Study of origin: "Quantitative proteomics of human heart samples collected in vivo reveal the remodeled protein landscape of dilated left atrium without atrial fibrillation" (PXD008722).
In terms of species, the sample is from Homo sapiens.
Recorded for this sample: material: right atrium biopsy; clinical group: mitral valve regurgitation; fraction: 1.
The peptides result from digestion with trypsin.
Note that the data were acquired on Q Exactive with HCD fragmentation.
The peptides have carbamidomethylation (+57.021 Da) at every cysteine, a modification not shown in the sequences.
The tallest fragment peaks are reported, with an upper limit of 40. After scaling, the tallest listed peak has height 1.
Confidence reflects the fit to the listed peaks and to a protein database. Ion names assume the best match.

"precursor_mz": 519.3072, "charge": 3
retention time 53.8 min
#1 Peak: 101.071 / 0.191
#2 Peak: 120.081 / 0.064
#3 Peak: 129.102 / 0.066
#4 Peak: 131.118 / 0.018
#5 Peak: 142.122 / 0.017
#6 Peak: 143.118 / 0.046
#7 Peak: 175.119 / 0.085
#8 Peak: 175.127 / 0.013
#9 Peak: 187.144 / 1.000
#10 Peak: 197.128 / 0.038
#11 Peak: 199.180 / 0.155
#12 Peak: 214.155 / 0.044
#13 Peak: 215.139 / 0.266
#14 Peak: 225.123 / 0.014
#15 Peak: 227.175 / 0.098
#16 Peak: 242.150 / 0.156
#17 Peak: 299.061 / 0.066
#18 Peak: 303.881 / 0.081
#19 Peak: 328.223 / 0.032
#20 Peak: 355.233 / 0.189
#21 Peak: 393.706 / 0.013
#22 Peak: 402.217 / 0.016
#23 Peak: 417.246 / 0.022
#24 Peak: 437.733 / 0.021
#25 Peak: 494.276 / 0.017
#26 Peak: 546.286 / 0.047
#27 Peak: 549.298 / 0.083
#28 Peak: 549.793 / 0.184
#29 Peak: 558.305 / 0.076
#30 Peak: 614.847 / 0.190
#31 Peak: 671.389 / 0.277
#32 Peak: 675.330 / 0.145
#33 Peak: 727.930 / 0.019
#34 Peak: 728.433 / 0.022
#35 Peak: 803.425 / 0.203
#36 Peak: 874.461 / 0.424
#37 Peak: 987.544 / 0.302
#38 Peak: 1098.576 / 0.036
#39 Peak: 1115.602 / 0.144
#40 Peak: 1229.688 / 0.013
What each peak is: 101.07: imm. Q, 175.12: y1, 187.14: a2, 197.13: b2-H2O, 199.18: int. LL-CO, 214.16: int. LQ-CO, 215.14: b2, 227.18: int. LL, 242.15: int. LQ, 328.22: b3, 355.23: int. LLQ, 393.71: y6-NH3²⁺, 402.22: y6²⁺, 417.25: y3, 437.73: y7²⁺, 494.28: y8²⁺, 546.29: y4, 549.30: y9-H2O²⁺, 549.79: y9-NH3²⁺, 558.31: y9²⁺, 614.85: y10²⁺, 671.39: y11²⁺, 675.33: y5, 727.93: y12²⁺, 728.43: y12²⁺ isotope, 803.43: y6, 874.46: y7, 987.54: y8, 1098.58: y9-NH3, 1115.60: y9
Proposed peptides:
* TLLLQIAKQ(deam)ELER | very high
Elemental formula: C69H122N18O22
Theoretical neutral mass: 1554.8981 Da
Explained intensity: 92%
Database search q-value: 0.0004
From protein: Troponin I, cardiac muscle (TNNI3, P19429)
Measured neutral mass: 1554.900 Da